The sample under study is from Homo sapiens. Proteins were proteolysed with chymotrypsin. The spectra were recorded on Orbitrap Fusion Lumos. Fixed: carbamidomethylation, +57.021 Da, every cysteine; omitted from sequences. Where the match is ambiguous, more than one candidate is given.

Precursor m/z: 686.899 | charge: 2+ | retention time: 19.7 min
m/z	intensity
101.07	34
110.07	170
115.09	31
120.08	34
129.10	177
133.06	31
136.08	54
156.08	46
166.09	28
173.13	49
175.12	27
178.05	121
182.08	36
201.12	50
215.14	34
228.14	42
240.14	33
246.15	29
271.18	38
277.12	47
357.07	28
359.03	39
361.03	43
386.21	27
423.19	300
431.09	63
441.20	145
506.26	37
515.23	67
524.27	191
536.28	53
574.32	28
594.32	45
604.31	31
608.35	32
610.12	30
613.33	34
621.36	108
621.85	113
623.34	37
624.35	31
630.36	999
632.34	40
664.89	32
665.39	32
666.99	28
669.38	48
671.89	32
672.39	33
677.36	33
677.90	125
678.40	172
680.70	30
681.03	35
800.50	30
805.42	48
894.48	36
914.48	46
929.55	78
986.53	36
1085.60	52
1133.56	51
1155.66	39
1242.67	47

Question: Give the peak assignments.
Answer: 101.07 = imm Q, 173.13 = a2, 201.12 = b2, 271.18 = y2-NH3, 621.36 = b11²⁺, 621.85 = y11-NH3²⁺, 630.36 = y11²⁺, 677.90 = p-H2O²⁺, 678.40 = p-H2O²⁺ M+1, 800.50 = y7, 929.55 = y8, 986.53 = b9, 1085.60 = b10, 1155.66 = y10-NH3, 1242.67 = y11-NH3

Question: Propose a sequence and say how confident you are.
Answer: ISSREIQTAVRL - 99%